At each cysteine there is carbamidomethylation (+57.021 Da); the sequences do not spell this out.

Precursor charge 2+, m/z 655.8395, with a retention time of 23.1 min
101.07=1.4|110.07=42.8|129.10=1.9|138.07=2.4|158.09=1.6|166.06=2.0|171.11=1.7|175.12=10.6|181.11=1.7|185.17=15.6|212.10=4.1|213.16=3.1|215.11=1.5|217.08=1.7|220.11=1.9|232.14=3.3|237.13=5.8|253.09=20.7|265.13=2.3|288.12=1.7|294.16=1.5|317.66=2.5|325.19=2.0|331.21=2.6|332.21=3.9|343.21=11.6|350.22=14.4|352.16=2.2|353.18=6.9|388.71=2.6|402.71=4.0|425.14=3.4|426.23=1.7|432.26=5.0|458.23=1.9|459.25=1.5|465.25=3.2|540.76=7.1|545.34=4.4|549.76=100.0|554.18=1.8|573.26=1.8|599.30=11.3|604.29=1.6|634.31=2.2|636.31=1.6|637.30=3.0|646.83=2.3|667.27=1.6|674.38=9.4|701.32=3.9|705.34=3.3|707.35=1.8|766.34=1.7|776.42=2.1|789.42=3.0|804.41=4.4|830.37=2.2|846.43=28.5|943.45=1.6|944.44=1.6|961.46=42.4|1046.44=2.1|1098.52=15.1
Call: IVHDGDEITVGR
Probability: 0.99
Modifications: none
Formula: C55H91N17O20
Precursor error: +1.4 ppm
Share of listed intensity explained: 81%
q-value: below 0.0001
Protein's organism: Frankia alni
Neutral mass: 1309.664 Da
Order taken from the database: none
Peaks accounted for: 110.07 = Imm-H; 158.09 = y1-NH3; 175.12 = y1; 185.17 = a2; 213.16 = b2; 215.11 = y2-NH3; 232.14 = y2; 237.13 = VH internal; 253.09 = HD internal; 331.21 = y3; 332.21 = b3-H2O; 350.22 = b3; 352.16 = VHD internal; 425.14 = HDGD internal; 432.26 = y4; 465.25 = b4; 540.76 = y10-H2O^2; 545.34 = y5; 549.76 = y10^2; 599.30 = y11^2; 637.30 = b6; 646.83 = precursor-H2O^2; 674.38 = y6; 766.34 = b7; 789.42 = y7; 846.43 = y8; 943.45 = y9-H2O; 944.44 = y9-NH3; 961.46 = y9; 1098.52 = y10
Another precursor seems to contribute: HRPQDAVLSEEGADDPAR [z=3] - 294.16 = b2; 343.21 = y3; 458.23 = y4; 573.26 = y5; 634.31 = b5; 701.32 = y7; 705.34 = b6; 804.41 = b7; 830.37 = y8; 1046.44 = y10

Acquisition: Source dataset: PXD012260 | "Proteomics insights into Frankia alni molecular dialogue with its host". The biological source of the sample is Frankia alni ACN14a. The sample: strain: ACN14a. Cleavage enzyme: trypsin. The instrument was Q Exactive.